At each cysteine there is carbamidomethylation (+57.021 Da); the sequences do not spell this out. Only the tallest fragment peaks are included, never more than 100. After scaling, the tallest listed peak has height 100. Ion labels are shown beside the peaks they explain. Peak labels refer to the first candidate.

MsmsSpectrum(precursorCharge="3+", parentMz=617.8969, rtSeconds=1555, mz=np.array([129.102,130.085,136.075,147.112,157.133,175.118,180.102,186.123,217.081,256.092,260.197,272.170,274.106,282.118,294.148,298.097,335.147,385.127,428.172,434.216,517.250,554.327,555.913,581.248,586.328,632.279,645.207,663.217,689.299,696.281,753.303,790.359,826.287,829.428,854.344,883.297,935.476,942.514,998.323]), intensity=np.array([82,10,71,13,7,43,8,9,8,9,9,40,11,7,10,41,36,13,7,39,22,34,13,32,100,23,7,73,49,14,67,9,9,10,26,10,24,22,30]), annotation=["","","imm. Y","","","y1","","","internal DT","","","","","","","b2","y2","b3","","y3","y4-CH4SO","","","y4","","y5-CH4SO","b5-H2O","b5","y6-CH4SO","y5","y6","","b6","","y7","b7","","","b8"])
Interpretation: CHSYDYGDTGDM(ox)VCR
Probability: 0.99
Competing matches: none close
Mods: oxidation on M12 | Molecular formula: C73H106N22O29S3 | Monoisotopic mass: 1850.6658 Da | Error: +1.6 ppm | From protein: Uncharacterized protein (A0A7M7QY84) | Residues: 297-311 | Neutral mass: 1850.669 Da

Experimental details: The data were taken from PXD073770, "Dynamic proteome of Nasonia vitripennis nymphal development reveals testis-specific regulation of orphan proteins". This one is from Nasonia vitripennis. Enzyme: trypsin. Mass spectrometer: Q Exactive HF.